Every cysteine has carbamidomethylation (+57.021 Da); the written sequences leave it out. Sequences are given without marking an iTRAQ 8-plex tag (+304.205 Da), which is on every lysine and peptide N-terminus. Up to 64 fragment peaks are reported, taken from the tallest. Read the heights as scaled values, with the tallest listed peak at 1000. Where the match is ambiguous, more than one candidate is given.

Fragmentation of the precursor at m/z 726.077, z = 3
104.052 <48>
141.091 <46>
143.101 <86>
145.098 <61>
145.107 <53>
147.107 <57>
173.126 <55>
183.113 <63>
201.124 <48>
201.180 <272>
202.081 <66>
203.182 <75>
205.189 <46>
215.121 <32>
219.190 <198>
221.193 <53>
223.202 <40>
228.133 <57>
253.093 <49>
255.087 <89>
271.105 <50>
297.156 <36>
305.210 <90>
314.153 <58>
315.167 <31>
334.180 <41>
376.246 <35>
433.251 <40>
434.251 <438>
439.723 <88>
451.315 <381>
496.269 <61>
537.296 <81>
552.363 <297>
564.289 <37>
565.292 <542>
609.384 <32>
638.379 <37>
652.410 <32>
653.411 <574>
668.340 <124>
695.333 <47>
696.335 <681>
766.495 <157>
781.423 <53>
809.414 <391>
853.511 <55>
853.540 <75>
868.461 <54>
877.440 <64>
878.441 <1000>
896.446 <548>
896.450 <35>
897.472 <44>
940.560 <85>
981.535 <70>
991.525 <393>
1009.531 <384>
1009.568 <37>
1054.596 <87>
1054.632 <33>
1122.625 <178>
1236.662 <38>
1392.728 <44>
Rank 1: EMMLSIINSSITTK
Probability: 99%
Mods: only the fixed ones
Bond coverage: 13 of 13
Species: Mus musculus
Precursor neutral mass: 2175.209 Da
Fragment matches: 878.44: b5-H2O, 696.34: b3, 653.41: y3, 565.29: b2, 434.25: b1, 991.53: b6-H2O, 809.41: b4, 1009.53: b6, 451.32: y1, 552.36: y2, 1122.63: b7, 766.50: y4, 668.34: a3, 305.21: whole tag, 1054.60: y7, 940.56: y6, 537.30: a2, 853.54: y5, 981.54: a6, 202.08: NS internal, 183.11: LS-H2O internal, 228.13: IN internal, 173.13: LS-CO internal, 781.42: a4, 201.12: LS internal, 104.05: imm(M), 1392.73: b10-H2O, 1236.66: b8, 297.16: INS-H2O internal, 896.45: b5, 315.17: INS internal

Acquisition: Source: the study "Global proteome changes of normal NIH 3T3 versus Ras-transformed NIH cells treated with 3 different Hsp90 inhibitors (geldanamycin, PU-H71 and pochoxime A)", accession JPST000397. Source species: Mus musculus. Digestion enzyme: trypsin. Run on TripleTOF 5600.